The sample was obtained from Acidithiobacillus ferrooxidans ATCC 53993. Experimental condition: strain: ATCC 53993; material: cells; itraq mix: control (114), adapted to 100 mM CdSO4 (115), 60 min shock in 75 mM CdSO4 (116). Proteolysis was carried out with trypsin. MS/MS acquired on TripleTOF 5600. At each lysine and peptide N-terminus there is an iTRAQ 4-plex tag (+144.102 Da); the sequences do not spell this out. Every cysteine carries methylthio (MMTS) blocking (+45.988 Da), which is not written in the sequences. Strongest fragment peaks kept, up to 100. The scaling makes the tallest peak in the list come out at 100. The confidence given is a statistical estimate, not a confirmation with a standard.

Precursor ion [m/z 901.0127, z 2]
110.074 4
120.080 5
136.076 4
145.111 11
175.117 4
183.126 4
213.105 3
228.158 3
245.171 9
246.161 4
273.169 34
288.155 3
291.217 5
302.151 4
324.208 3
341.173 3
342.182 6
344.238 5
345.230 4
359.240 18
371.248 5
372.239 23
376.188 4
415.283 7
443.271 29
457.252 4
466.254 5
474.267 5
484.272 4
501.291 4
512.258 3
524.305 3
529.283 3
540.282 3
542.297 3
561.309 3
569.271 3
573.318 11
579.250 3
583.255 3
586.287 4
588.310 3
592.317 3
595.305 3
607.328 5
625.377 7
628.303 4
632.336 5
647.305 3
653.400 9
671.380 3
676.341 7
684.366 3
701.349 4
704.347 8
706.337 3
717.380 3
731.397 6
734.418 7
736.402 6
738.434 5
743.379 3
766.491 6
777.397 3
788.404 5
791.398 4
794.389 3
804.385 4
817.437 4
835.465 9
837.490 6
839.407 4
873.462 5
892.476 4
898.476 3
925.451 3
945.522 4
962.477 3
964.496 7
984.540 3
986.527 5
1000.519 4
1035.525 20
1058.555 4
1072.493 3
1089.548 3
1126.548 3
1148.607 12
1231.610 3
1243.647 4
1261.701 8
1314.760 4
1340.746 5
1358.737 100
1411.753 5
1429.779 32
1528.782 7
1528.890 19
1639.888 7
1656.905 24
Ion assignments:
m/z 175.117: y1
m/z 246.161: y2
m/z 359.240: y3
m/z 474.267: y4
m/z 734.418: y6
m/z 835.465: y7
m/z 964.496: y8
m/z 1261.701: y11
m/z 1429.779: y13
m/z 1528.890: y14
m/z 273.169: b1
m/z 372.239: b2
m/z 443.271: b3
m/z 653.400: b5
m/z 766.491: b6
m/z 717.380: y6-17
m/z 1340.746: y12-18
m/z 671.380: y12-17^2
m/z 245.171: a1
m/z 344.238: a2
m/z 415.283: a3
m/z 376.188: int LFD
m/z 524.305: int PLLAE
m/z 120.080: Imm-F
Interpretation: QVAPLLAETLFDLAR
Estimated probability: 99%
Modifications: only the fixed ones
Molecular formula: C80[13C]3H137N20[15N]O23
Monoisotopic mass: 1800.0267 Da
Share of listed intensity explained: 36%
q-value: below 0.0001
Protein match: Pantothenate synthetase (panC, B5ES06)
Protein positions: 197-211
Neutral mass: 1800.011 Da